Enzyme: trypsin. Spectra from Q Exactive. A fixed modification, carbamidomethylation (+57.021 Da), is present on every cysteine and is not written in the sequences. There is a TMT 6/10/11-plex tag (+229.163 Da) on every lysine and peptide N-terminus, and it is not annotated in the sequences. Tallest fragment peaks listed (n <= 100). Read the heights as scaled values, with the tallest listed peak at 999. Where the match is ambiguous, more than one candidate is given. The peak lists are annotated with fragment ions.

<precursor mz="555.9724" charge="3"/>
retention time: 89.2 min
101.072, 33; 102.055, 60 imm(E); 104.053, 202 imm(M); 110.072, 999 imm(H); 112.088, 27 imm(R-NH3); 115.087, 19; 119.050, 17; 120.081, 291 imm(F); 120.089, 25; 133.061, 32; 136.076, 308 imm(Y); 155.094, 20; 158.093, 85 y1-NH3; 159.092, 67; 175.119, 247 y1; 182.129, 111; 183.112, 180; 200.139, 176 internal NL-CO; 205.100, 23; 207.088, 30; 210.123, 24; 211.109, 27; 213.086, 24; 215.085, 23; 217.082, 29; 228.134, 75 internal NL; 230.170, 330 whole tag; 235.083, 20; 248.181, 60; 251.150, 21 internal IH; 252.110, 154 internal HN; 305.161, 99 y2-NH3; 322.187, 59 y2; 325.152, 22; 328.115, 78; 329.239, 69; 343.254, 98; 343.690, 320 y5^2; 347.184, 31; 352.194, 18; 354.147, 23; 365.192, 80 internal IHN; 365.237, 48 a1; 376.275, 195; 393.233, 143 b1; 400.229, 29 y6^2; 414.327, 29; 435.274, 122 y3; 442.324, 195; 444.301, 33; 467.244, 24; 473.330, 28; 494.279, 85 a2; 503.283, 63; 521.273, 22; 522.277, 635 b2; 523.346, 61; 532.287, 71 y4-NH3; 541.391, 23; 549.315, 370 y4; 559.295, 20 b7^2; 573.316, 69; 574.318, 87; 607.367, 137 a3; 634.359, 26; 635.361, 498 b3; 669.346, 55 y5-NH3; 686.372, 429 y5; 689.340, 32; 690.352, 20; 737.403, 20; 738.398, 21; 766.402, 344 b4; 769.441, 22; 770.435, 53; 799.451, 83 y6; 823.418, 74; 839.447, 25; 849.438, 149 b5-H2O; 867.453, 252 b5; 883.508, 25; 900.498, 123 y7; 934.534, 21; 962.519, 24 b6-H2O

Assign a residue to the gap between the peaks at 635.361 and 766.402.
The gap is 131.041, which matches methionine (M), residue mass 131.040.

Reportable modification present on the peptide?
No, there is none to report.

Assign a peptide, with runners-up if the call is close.
YEIMTIHNLFR 99%

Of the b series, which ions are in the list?
b1, b2, b3, b4, b5 and b7.

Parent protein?
Serpin domain-containing protein (SERPIND1, A0ABI8AET7), residues 190 to 200.